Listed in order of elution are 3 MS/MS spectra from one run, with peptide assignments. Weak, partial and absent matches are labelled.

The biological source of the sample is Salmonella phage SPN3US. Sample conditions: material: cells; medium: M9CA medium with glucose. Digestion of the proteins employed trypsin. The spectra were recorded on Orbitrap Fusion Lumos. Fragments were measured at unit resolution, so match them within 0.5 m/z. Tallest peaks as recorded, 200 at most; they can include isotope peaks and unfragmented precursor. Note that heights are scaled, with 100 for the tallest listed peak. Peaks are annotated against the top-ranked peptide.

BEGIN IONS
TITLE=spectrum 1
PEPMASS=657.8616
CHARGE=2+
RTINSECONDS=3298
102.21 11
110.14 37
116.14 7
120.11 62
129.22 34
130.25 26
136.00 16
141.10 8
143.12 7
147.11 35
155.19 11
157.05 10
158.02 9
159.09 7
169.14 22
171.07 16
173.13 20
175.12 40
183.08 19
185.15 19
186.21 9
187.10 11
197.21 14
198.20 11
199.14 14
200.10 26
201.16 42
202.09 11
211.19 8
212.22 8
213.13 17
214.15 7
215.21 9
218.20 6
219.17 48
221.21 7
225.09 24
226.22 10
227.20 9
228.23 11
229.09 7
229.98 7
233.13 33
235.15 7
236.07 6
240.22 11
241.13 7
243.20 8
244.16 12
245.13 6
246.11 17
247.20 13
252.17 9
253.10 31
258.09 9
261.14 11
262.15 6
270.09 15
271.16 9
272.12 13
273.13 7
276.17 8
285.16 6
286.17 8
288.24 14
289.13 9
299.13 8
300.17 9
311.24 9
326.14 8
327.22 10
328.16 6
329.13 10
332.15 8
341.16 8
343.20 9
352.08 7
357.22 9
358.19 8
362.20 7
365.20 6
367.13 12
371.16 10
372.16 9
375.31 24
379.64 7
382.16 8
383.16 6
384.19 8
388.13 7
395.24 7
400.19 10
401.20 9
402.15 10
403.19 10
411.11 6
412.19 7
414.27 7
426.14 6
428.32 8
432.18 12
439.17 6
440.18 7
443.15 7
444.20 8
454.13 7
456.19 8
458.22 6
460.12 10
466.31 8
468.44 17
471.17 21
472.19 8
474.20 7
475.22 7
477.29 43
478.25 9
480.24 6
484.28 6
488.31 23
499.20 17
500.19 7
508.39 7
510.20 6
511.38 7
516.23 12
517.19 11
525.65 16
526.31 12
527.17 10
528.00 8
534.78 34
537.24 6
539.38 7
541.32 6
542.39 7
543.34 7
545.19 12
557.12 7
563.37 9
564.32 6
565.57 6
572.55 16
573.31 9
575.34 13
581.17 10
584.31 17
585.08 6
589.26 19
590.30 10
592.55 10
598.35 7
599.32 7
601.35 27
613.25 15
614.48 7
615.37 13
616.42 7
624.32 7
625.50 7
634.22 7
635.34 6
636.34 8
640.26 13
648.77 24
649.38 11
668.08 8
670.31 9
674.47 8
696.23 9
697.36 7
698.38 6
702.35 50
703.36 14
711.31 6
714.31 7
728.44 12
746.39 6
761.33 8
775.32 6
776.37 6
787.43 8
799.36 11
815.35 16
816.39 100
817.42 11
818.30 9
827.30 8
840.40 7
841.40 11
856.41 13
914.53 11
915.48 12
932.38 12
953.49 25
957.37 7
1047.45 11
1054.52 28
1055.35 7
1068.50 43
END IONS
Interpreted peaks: imm. H at 110.14, y1-H2O at 157.05, y1 at 175.12, a2 at 219.17, y2 at 288.24, y3-H2O at 357.22, b3 at 362.20, y3 at 375.31, y8++ at 477.29, y4 at 488.31, b4 at 499.20, b4 isotope at 500.19, y9++ at 534.78, y5-NH3 or y10++ at 584.31, y5 at 601.35, b5 at 613.25, precursor-H2O++ at 648.77, b6-H2O at 696.23, y6 at 702.35, y6 isotope at 703.36, b6 at 714.31, y7 at 816.39, y7 isotope at 817.42, b7 at 827.30, y8 at 953.49, y9 at 1068.50
Possible sequences:
* FVDHNTLISLR: 99%
Theoretical neutral mass: 1313.7092 Da
Intensity explained: 26%

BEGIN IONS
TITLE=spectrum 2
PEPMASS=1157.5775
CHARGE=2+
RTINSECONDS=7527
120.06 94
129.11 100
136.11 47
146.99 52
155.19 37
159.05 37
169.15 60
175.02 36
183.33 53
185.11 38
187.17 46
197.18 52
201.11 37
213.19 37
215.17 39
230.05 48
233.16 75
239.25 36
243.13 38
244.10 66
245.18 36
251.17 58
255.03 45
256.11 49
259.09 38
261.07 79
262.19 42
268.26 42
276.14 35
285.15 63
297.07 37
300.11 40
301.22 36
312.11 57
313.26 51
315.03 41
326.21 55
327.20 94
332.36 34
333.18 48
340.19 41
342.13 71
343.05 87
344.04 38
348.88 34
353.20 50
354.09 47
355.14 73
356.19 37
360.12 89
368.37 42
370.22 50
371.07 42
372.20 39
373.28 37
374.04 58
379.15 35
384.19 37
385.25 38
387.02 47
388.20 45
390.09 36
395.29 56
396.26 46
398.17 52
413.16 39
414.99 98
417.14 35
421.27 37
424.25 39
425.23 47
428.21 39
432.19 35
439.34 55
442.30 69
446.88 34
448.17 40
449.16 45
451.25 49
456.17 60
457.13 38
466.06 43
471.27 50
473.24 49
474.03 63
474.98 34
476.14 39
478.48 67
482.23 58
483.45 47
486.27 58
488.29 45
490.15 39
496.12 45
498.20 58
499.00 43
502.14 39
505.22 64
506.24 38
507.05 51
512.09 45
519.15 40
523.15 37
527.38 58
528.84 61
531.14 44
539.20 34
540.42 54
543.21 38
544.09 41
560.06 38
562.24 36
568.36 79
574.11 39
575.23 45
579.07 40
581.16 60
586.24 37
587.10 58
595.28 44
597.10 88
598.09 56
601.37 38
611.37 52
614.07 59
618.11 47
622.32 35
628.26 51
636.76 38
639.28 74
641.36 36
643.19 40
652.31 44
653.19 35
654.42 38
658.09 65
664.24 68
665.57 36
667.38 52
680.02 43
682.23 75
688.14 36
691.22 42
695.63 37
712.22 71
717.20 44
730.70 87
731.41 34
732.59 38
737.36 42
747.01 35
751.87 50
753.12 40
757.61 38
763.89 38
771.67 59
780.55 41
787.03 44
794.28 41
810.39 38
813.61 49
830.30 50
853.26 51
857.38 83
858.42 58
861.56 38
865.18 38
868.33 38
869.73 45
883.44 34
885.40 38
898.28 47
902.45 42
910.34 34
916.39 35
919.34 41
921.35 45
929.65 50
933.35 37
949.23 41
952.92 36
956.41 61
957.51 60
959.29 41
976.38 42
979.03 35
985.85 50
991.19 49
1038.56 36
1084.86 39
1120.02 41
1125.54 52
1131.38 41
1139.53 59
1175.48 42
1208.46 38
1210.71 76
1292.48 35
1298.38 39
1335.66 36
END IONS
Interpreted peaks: y1 at 146.99, y2 at 261.07, a3 at 342.13, b3 at 370.22, b5 at 498.20, b6 at 611.37, y8 at 861.56, y10 at 1139.53
Possible sequences:
* LQQAGIAVSHGLM(+15.99)MSEAEALNK: 30%
* LQQAGIAVSHGLMM(+15.99)SEAEALNK: 30%
Too few site-determining ions to place the modification firmly.

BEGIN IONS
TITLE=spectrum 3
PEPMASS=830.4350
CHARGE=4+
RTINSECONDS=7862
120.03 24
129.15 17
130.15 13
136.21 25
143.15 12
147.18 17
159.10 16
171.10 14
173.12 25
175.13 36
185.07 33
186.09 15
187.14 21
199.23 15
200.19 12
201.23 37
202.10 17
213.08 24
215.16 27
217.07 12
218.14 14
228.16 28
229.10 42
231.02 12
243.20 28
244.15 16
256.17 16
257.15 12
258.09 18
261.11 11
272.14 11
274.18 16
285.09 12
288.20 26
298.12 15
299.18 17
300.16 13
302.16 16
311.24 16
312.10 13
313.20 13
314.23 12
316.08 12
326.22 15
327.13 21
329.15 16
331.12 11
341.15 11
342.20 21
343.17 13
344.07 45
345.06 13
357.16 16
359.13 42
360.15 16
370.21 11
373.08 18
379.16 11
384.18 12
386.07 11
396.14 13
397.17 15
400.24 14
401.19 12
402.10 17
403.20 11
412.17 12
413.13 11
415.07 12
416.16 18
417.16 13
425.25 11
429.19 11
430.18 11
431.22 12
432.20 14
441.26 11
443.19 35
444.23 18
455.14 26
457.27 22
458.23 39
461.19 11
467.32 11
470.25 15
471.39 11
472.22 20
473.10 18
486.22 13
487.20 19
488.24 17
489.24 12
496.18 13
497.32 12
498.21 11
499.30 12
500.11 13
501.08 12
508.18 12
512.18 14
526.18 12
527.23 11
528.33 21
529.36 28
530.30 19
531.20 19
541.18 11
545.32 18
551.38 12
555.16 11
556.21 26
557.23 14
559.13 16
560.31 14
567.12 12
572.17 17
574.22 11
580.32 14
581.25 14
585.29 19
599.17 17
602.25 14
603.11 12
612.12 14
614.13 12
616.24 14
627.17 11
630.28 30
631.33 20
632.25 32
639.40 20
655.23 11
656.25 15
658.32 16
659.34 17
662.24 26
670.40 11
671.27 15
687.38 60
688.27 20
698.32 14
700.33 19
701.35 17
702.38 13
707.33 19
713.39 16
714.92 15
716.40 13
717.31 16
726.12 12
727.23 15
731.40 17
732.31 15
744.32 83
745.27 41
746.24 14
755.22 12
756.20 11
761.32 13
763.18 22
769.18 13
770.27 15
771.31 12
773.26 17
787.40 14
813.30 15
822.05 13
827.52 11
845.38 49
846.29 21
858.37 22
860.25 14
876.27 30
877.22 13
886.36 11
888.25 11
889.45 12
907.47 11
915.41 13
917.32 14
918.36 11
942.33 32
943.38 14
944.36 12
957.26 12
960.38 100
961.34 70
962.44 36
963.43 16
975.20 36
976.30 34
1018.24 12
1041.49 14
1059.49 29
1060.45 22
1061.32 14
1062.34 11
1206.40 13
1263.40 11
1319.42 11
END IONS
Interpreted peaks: y2 at 218.14, y3 at 331.12, b3 at 344.07, y4 at 402.10, b4 at 415.07, b5 at 472.22, b6 at 559.13, y6 at 632.25, y7 at 731.40, b8 at 773.26, b9 or y8 at 860.25, b10 at 917.32
Possible sequences:
* EITAGSDVSGLVEAGTVQVSGLSTVTEVTEALAK: 90%
Theoretical neutral mass: 3317.7090 Da
Intensity explained: 6%